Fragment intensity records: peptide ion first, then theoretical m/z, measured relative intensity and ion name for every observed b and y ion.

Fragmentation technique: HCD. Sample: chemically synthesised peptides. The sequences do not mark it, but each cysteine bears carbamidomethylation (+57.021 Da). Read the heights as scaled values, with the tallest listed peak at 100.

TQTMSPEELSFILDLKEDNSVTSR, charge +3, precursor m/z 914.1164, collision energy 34
230.1135=100 <b2>,663.3420=44 <y6>,1376.7015=44 <y12>,
331.1612=41 <b3>,1263.6176=38 <y11>,1148.5906=37 <y10>,
907.4116=34 <y8>,1035.5065=31 <y9>,175.1190=24 <y1>,
1489.7856=24 <y13>,1096.5577=23 <y19 2+>,778.3690=22 <y7>,
1636.8541=15 <y14>,363.1987=13 <y3>,1140.0737=10 <y20 2+>,
862.4467=8 <y15 2+>,574.7990=6 <y10 2+>

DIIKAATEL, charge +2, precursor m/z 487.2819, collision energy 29
132.1019=100 <y1>,745.4454=83 <y7>,229.1183=60 <b2>,
632.3614=33 <y6>,842.4618=21 <b8>,612.3715=17 <b6>,
713.4192=14 <b7>,342.2024=10 <b3>,541.3344=10 <b5>,
261.1445=7 <y2>,362.1922=5 <y3>,504.2664=5 <y5>,
373.2263=2 <y7 2+>,470.2973=2 <b4>

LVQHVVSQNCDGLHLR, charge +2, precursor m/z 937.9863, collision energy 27
577.3456=100 <b5>,1298.6270=95 <y11>,1199.5586=91 <y10>,
767.8808=72 <y13 2+>,676.4141=65 <b6>,478.2773=55 <b4>,
595.3674=55 <y5>,1397.6954=40 <y12>,831.9101=38 <y14 2+>,
341.2183=28 <b3>,425.2619=25 <y3>,175.1190=24 <y1>,
1280.6052=23 <b11>,1112.5266=21 <y9>,984.4680=20 <y8>,
1534.7543=15 <y13>,288.2030=11 <y2>

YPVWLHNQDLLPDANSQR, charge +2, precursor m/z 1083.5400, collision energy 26
787.3693=100 <y7>,575.2896=50 <y5>,903.9478=38 <y15 2+>,
1379.7107=38 <b11>,659.3552=25 <b5>,796.4141=25 <b6>,
900.4534=25 <y8>,1013.5374=25 <y9>,1370.6659=25 <y12>,
1507.7249=25 <y13>,754.3660=12 <y13 2+>,1128.5643=12 <y10>,
1153.5425=12 <b9>

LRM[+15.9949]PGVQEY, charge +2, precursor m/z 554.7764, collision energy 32
670.3705=100 <b6>,182.0812=87 <y1>,798.4291=68 <b7>,
571.3021=34 <b5>,417.2278=32 <b3>,927.4717=25 <b8>,
286.1547=21 <b5 2+>,399.7182=20 <b7 2+>,464.2395=19 <b8 2+>,
335.6889=18 <b6 2+>,270.1924=13 <b2>,692.3250=10 <y6>,
311.1237=7 <y2>,439.1823=5 <y3>,514.2806=3 <b4>,
995.4615=1 <y8>

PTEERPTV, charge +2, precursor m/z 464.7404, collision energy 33
831.4207=100 <y7>,730.3730=46 <y6>,601.3304=22 <y5>,
199.1077=10 <b2>,316.1867=7 <y3>,472.2878=5 <y4>,
406.2009=2 <b7 2+>,613.2940=2 <b5>

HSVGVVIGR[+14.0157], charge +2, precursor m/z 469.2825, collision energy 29
800.4988=100 <y8>,713.4669=76 <y7>,614.3984=55 <y6>,
225.0982=52 <b2>,458.3085=14 <y4>,189.1346=8 <y1>,
324.1666=7 <b3>,557.3770=6 <y5>,480.2565=5 <b5>,
359.2401=4 <y3>,246.1561=3 <y2>,381.1881=3 <b4>,
692.4090=1 <b7>